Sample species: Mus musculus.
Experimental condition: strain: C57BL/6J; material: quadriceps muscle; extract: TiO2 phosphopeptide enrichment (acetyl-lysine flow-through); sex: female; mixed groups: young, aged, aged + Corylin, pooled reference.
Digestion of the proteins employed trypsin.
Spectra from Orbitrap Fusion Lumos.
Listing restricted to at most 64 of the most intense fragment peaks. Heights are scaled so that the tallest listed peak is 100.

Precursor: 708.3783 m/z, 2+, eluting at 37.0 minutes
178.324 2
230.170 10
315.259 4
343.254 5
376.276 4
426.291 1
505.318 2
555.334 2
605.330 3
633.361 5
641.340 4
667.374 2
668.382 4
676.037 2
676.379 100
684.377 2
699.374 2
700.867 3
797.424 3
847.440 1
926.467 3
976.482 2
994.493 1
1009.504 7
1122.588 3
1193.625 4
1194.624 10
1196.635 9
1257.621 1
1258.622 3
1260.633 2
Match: (tmt)-LM(ox)EEYEK(tmt) - fairly high
Molecular formula: C57[13C]8H104N10[15N]2O20S
Monoisotopic mass: 1414.7420 Da
Precursor mass error: +0.1 ppm
Bonds covered: 6 of 6
Protein's organism: Mus musculus
Precursor neutral mass: 1414.742 Da
Order not fixed by the main ion series: none
Labelled peaks:
- y1 +K(tmt), 376.276
- y2 +E, 505.318
- y3 +Y, 668.382
- y4 +E, 797.424
- y5 +E, 926.467
- b1 +(tmt)-L, 343.254
- y6-CH4SO, 1009.504
- b2-CH4SO, 426.291
- b3-CH4SO, 555.334
- b4-CH4SO, 684.377
- b5-CH4SO, 847.440
- b6-CH4SO, 976.482
- a1, 315.259
- prec-CH4SO++, 676.379
- prec-H2O++, 699.374
- tag ion, 230.170